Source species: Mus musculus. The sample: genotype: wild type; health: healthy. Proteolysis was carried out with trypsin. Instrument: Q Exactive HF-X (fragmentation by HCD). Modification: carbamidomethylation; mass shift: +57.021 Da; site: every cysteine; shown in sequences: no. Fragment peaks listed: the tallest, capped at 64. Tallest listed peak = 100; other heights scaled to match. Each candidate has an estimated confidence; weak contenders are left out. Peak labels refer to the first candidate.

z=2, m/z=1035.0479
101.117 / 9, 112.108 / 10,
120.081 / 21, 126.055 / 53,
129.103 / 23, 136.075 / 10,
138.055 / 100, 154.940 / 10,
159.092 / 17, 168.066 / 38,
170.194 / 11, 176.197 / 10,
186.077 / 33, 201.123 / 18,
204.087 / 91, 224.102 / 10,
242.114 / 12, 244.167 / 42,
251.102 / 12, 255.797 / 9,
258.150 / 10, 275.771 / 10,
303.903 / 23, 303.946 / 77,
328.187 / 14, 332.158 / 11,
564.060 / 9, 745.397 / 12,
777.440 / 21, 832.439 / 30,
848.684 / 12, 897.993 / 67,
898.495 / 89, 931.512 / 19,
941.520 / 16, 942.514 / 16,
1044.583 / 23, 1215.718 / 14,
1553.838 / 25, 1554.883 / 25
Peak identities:
  244.167 y2
  745.397 y7
  832.439 y8
  931.512 y9
  1044.583 y10
  1215.718 y11
  1554.883 y14
  898.495 y17^2
  129.103 y1-H2O
  224.102 int(SPG-H2O)
  242.114 int(SPG)
Proposed peptide: DASPGSPLEK(carb)LVSSVSDLPK, 35%
Measured neutral mass: 2068.081 Da